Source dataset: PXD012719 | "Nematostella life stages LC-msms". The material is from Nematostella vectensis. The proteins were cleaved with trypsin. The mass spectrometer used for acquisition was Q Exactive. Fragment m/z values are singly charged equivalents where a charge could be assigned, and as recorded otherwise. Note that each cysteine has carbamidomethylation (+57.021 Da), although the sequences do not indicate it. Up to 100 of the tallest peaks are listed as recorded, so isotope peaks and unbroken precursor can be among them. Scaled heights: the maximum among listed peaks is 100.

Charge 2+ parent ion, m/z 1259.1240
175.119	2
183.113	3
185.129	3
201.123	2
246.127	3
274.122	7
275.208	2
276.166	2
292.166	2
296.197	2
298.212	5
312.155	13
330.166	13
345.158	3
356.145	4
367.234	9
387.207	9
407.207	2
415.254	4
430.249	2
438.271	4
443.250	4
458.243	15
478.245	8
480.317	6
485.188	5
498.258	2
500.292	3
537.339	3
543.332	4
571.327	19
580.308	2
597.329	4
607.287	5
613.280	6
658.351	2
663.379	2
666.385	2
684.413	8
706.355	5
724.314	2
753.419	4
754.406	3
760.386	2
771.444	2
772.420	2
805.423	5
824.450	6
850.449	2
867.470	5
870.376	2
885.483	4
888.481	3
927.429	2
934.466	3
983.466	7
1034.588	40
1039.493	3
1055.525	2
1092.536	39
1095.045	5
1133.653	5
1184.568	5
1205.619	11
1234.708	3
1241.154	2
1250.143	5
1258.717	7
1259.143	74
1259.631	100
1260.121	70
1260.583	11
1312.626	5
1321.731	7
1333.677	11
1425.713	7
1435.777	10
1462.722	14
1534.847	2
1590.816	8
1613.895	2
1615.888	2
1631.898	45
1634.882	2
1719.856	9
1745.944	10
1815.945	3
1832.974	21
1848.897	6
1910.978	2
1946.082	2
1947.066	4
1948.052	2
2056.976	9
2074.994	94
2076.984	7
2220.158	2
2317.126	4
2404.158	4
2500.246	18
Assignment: ISEIPEEEKEQIGTEVVEAMTR [near certain, 99%]
Modified residues: none; Elemental formula: C106H177N27O41S; Theoretical neutral mass: 2516.2316 Da; Source protein: Nuclear autoantigenic sperm protein (NEMVEDRAFT_v1g245662, A7SJG6); Neutral mass: 2516.233 Da; Order not fixed by the main ion series: P5-E6, G13-T14
Peak annotations:
2074.994 → y18
1092.536 → y10
1462.722 → y13
312.155 → b3-H2O
330.166 → b3
1205.619 → y11
1333.677 → y12
1719.856 → y15
2056.976 → y18-H2O
478.245 → y4
1590.816 → y14
1425.713 → b12
613.280 → internal PEEEK
1848.897 → y16
607.287 → y5
1312.626 → b11
706.355 → y6
805.423 → y7
485.188 → internal PEEE
1184.568 → b10
415.254 → a4
356.145 → internal PEE
2317.126 → y20
2404.158 → y21
443.250 → b4
934.466 → y8
183.113 → b2-H2O
175.119 → y1
927.429 → b8
201.123 → b2
407.207 → y3
276.166 → y2
1055.525 → b9